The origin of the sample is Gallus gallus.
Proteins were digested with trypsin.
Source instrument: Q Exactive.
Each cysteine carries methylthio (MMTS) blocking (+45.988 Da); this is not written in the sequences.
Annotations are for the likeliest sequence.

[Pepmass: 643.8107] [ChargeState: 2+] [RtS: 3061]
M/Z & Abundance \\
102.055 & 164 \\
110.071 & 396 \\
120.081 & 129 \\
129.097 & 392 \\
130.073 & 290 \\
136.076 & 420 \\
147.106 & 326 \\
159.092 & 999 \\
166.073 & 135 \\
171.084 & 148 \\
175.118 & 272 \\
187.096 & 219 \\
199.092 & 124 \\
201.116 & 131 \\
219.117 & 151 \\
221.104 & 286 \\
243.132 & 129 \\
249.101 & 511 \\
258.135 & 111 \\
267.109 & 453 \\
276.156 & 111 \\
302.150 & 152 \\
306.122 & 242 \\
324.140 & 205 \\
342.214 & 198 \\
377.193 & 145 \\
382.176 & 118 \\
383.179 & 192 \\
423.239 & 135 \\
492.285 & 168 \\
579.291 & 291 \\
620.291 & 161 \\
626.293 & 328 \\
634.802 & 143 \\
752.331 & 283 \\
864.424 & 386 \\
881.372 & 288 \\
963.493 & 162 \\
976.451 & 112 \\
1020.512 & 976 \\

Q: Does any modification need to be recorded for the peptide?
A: Nope.

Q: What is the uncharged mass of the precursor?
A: M = (m/z − 1.00728) × 2 = 1285.607 Da.

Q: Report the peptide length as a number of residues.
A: Its length is 11 residues.

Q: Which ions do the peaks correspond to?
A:
m/z 175.118: y1 +R
m/z 492.285: y4 +GIF
m/z 864.424: y7 +NEE
m/z 963.493: y8 +V
m/z 1020.512: y9 +G
m/z 579.291: y10²⁺ +H
m/z 267.109: b2 +EH
m/z 249.101: b2-H2O
m/z 306.122: b3-H2O
m/z 102.055: a1
m/z 634.802: p-H2O²⁺
m/z 110.071: imm. H
m/z 120.081: imm. F

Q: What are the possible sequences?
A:
1) EHGVNEEGIFR: 99%